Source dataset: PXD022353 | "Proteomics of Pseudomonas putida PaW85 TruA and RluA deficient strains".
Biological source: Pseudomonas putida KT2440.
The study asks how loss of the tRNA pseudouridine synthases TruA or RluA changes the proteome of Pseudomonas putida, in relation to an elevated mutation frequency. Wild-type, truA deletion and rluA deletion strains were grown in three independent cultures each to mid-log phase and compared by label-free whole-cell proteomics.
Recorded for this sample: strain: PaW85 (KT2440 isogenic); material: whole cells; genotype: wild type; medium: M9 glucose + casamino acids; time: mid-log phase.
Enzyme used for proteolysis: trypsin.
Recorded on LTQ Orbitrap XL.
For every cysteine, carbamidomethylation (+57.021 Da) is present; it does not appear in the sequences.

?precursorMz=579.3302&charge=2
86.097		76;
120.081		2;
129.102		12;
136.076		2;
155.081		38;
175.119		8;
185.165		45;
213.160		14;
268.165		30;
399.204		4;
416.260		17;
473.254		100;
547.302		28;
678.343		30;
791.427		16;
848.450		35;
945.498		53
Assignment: IVPGLMMGALR, 0.99
Modifications: none; Precursor mass error: -0.2 ppm; Share of listed intensity explained: 97%; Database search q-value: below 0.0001; Protein: Phosphogluconate dehydratase (edd, Q88P43); Residues: 157-167; Order taken from the database: I1-V2, G8-L10
Matched peaks: 86.097 (L/I immonium), 155.081 (PG internal), 175.119 (y1), 185.165 (a2), 213.160 (b2), 268.165 (PGL internal), 399.204 (PGLM internal), 416.260 (y4), 473.254 (y9^2), 547.302 (y5), 678.343 (y6), 791.427 (y7), 848.450 (y8), 945.498 (y9)